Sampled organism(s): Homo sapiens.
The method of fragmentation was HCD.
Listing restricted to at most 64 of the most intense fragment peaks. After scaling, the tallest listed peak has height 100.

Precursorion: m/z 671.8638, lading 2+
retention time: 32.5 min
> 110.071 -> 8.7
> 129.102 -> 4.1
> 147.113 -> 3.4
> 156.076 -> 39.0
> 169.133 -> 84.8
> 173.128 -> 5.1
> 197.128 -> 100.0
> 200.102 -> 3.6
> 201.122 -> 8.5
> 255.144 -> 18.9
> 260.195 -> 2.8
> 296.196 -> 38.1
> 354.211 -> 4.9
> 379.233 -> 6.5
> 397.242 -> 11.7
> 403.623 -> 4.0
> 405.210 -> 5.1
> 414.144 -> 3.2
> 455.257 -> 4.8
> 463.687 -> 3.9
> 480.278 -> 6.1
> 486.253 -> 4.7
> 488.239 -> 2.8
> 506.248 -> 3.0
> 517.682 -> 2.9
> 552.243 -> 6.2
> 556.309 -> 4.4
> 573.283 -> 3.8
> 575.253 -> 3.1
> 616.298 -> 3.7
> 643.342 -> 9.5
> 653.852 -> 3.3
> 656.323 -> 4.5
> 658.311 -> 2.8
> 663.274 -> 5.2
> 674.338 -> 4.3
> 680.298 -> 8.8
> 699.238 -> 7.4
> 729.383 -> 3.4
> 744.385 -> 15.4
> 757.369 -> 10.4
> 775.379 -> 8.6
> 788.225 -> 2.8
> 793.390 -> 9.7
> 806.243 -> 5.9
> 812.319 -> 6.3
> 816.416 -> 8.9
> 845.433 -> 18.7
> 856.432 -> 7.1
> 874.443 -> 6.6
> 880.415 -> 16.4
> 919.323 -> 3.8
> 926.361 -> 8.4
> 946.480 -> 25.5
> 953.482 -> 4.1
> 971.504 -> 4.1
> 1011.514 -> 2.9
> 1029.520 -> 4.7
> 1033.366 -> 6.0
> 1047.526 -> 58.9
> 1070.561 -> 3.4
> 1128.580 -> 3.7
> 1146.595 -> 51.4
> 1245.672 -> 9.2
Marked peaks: 156.076 (y1+) | 255.144 (y2+) | 354.211 (y3+) | 455.257 (y4+) | 556.309 (y5+) | 643.342 (y6+) | 744.385 (y7+) | 845.433 (y8+) | 946.480 (y9+) | 1047.526 (y10+) | 1146.595 (y11+) | 1245.672 (y12+) | 197.128 (b2+) | 296.196 (b3+) | 397.242 (b4+) | 1029.520 (y10-H2O+) | 1128.580 (y11-H2O+) | 379.233 (b4-H2O+) | 480.278 (b5-H2O+) | 971.504 (b10-H2O+) | 1070.561 (b11-H2O+) | 169.133 (a2+) | 173.128 (internal-VT-CO) | 201.122 (internal-VT) | 110.071 (imm. H)
Candidate peptides:
  PVVTTTTSTTVVH | 0.99
Error: -0.7 ppm
Explained intensity: 72%
Bonds covered: 12 of 12
Species: Homo sapiens
Precursor neutral mass: 1341.713 Da
Residues the ladder does not order: none